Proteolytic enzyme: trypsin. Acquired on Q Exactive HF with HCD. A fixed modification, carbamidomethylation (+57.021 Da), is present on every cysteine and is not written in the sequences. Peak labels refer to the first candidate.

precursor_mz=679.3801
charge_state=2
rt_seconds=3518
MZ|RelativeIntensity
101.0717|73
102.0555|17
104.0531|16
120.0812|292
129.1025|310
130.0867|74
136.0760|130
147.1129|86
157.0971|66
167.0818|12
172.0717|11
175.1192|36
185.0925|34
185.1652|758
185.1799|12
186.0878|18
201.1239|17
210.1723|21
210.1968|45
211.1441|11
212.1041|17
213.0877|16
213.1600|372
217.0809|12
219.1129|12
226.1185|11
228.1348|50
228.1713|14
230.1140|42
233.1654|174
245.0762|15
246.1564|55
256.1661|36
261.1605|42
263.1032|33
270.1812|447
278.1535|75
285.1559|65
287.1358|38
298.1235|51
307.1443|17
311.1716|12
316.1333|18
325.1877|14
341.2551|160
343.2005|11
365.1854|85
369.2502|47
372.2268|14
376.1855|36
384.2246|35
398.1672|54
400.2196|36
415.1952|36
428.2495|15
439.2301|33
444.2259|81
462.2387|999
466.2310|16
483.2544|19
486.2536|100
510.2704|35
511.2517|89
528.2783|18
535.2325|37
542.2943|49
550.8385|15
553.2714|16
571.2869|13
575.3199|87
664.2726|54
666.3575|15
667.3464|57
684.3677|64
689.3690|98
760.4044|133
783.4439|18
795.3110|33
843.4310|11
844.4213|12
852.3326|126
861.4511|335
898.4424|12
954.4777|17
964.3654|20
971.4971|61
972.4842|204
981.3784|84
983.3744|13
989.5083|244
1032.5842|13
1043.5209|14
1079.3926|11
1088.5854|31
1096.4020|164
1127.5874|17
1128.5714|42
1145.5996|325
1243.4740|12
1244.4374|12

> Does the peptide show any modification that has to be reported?
None.

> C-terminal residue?
K, that is, lysine.

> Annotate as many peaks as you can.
[(147.1129, "y1 +K"), (278.1535, "y2 +M"), (365.1854, "y3 +S"), (462.2387, "y4 +P"), (575.3199, "y5 +I"), (689.3690, "y6 +N"), (760.4044, "y7 +A"), (861.4511, "y8 +T"), (989.5083, "y9 +Q"), (1088.5854, "y10 +V"), (1145.5996, "y11 +G"), (213.1600, "b2 +IV"), (270.1812, "b3 +G"), (369.2502, "b4 +V"), (783.4439, "b8"), (129.1025, "y1-H2O"), (130.0867, "y1-NH3"), (444.2259, "y4-H2O"), (844.4213, "y8-NH3"), (971.4971, "y9-H2O"), (972.4842, "y9-NH3"), (486.2536, "y9-H2O 2+"), (1127.5874, "y11-H2O"), (1128.5714, "y11-NH3"), (185.1652, "a2"), (341.2551, "a4"), (157.0971, "internal VG"), (167.0818, "internal PS-H2O"), (185.0925, "internal PS"), (186.0878, "internal AN"), (211.1441, "internal IP"), (212.1041, "internal QT-H2O"), (228.1348, "internal VQ"), (230.1140, "internal QT"), (256.1661, "internal VGV"), (285.1559, "internal GVQ"), (287.1358, "internal TAN"), (298.1235, "internal PSM-H2O"), (316.1333, "internal PSM"), (325.1877, "internal NIP"), (384.2246, "internal VGVQ"), (400.2196, "internal VQTA"), (415.1952, "internal QTAN"), (101.0717, "Imm-Q"), (104.0531, "Imm-M")]

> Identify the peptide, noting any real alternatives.
IVGVQTANIPSMK
Certainty: confident
Alternative assignments: none in contention

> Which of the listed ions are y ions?
y1, y2, y3, y4, y5, y6, y7, y8, y9, y10 and y11.

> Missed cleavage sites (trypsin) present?
None were missed.

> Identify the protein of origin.
L-threonine dehydratase catabolic TdcB (tdcB, Q182J9), residues 201 to 213.